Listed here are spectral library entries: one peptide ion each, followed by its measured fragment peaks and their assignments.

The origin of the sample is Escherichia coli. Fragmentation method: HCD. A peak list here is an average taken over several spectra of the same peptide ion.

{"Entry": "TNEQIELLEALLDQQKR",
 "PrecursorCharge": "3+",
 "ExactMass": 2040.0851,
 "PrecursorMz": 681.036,
 "peakList": [[147.113,9],[157.133,13,"internal AL-CO"],[171.076,20],[173.092,17,"internal EA-CO"],[175.119,41,"y1"],[176.107,10],[181.061,14],[185.128,12,"internal AL"],[188.103,13,"a2"],[197.128,15],[198.087,11,"b2-H2O"],[199.071,28,"b2-NH3"],[199.180,26,"internal LL-CO"],[201.087,26,"internal EA"],[201.123,10],[207.113,17],[214.155,13],[215.139,30],[216.098,100,"b2"],[221.128,9],[227.175,18,"internal LL"],[235.108,17],[240.098,23,"internal EQ-H2O"],[258.108,30,"internal EQ"],[303.214,11,"y2"],[327.130,18,"b3-H2O"],[328.113,24,"b3-NH3"],[345.140,55,"b3"],[353.182,21],[362.168,11],[431.273,11,"y3"],[438.162,17],[456.172,23,"b4-NH3"],[467.250,15],[473.199,15,"b4"],[482.224,12],[485.262,10,"internal ELLE"],[486.286,16,"y8^2+"],[542.304,9,"y4-NH3"],[550.807,21,"y9^2+"],[556.297,11],[559.332,54,"y4"],[607.349,38,"y10^2+"],[663.891,37,"y11^2+"],[674.358,80,"y5"],[698.390,19],[719.407,20,"y12-H2O^2+"],[728.412,71,"y12^2+"],[784.954,59,"y13^2+"],[787.442,98,"y6"],[840.473,28,"y14-NH3^2+"],[845.452,15],[846.451,64],[848.983,22,"y14^2+"],[900.527,69,"y7"],[904.498,12,"y15-H2O^2+"],[913.505,29,"y15^2+"],[971.563,90,"y8"],[1005.454,13],[1082.595,10,"y9-H2O"],[1100.605,96,"y9"],[1213.690,55,"y10"],[1326.774,26,"y11"],[1455.817,22,"y12"]]}
P(correct): 99%

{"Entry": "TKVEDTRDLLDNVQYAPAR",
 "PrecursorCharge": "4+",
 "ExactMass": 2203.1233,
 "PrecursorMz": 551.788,
 "peakList": [[101.072,40,"imm(Q)"],[102.056,10,"imm(E)"],[104.054,12],[110.072,35],[120.082,71],[129.066,8],[129.103,98],[130.087,21],[136.077,82,"imm(Y)"],[141.103,8],[147.114,45],[157.134,15],[169.134,7],[172.109,10,"y3^2+"],[173.129,7],[175.120,43,"y1"],[183.114,17],[183.150,7],[185.129,19],[185.165,13],[186.125,11],[197.129,11],[199.181,21,"internal LL-CO"],[200.141,21,"internal VQ-CO"],[201.124,19],[202.082,62,"internal DN-CO"],[207.114,11],[212.141,7,"b2-H2O"],[213.161,7],[215.140,26],[217.081,7,"internal DT"],[227.176,12,"internal LL"],[228.135,37,"internal VQ"],[230.078,11,"internal DN"],[230.151,27,"b2"],[276.134,8],[322.189,10],[326.184,20,"y3-NH3"],[329.220,10,"b3"],[343.210,46,"y3"],[344.182,10],[414.247,41,"y4"],[473.238,7,"b8^2+"],[516.274,19],[529.780,12,"b9^2+"],[530.283,23],[573.296,7,"b5"],[577.312,100,"y5"],[586.323,12,"b10^2+"],[625.356,11],[643.836,33,"b11^2+"],[644.341,56],[647.323,7],[688.347,23,"y6-NH3"],[692.348,8,"b12-NH3^2+"],[700.857,52,"b12^2+"],[705.371,47,"y6"],[734.354,9],[736.397,10],[750.388,22,"b13^2+"],[828.427,7],[958.464,7],[1057.532,12],[1072.500,11]]}
P(correct): 99%

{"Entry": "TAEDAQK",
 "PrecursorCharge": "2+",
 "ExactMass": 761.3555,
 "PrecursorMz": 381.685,
 "peakList": [[101.071,13,"imm(Q)"],[101.107,3,"imm(K)"],[102.055,4,"imm(E)"],[110.071,8],[127.087,3],[129.066,2],[129.102,51,"y1-H2O"],[130.086,45,"y1-NH3"],[136.076,49],[141.102,2],[145.097,55,"a2"],[147.113,100,"y1"],[155.082,4,"b2-H2O"],[156.077,3],[159.077,2],[166.061,10],[167.082,5],[171.113,2],[173.092,19,"b2"],[175.119,5],[187.072,4],[200.103,5],[200.140,10],[201.087,5],[201.124,2],[204.134,2],[207.112,60],[213.124,2],[218.150,69],[226.118,2],[227.066,2],[234.145,3],[235.108,9],[235.120,18],[239.150,2],[240.134,5],[244.166,3],[245.077,6],[253.131,3],[257.161,7,"y2-H2O"],[258.145,15,"y2-NH3"],[266.161,6],[270.109,2],[275.172,6,"y2"],[284.172,15],[294.157,3],[297.119,2],[298.103,6],[310.177,9],[311.173,4],[315.128,5,"internal DAQ"],[329.181,2,"y3-NH3"],[333.141,3],[346.209,10,"y3"],[360.179,3],[363.213,2],[375.199,3],[387.150,4,"internal AEDA"],[444.210,2,"y4-NH3"],[461.236,10,"y4"],[486.228,2],[572.268,5,"y5-H2O"],[590.279,13,"y5"],[661.315,9,"y6"]]}
P(correct): 99%

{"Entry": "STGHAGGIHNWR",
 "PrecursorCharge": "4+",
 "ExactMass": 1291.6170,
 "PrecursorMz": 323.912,
 "peakList": [[98.060,5],[101.071,8,"internal AG-CO"],[110.072,100,"imm(H)"],[112.087,5,"imm(R-NH3)"],[115.087,7],[116.071,19],[120.081,12],[129.066,7,"internal AG"],[129.102,14],[130.066,4],[130.087,4],[136.076,4],[143.082,10],[143.118,6],[147.113,8],[158.093,5,"y1-NH3"],[159.077,4,"internal TG"],[161.092,5,"a2"],[166.062,4],[167.093,9,"internal GH-CO"],[171.077,4,"b2-H2O"],[173.129,12],[175.119,33,"y1"],[177.103,4],[178.061,6],[189.087,4,"b2"],[195.089,16,"internal GH"],[201.124,7],[209.104,5,"internal HA"],[234.124,6],[244.166,5],[251.151,6,"internal IH"],[271.177,4],[288.204,7],[293.172,5],[296.136,4,"internal TGH"],[306.164,4],[306.654,26,"y4^2+"],[309.160,4],[311.676,5],[320.681,27],[344.172,5,"y2-NH3"],[349.846,18,"y9^3+"],[357.174,6],[361.199,21,"y2"],[366.179,4],[368.854,8,"y10^3+"],[371.195,4],[377.223,3],[386.216,8],[387.272,4],[388.275,4],[391.707,4,"y6^2+"],[402.536,4,"y11^3+"],[414.710,4],[420.218,12,"y7^2+"],[434.737,8],[441.206,4],[455.736,17,"y8^2+"],[458.216,5,"y3-NH3"],[475.242,28,"y3"],[476.239,6,"y3 iso1"],[503.295,19],[612.301,14,"y4"]]}
P(correct): 99%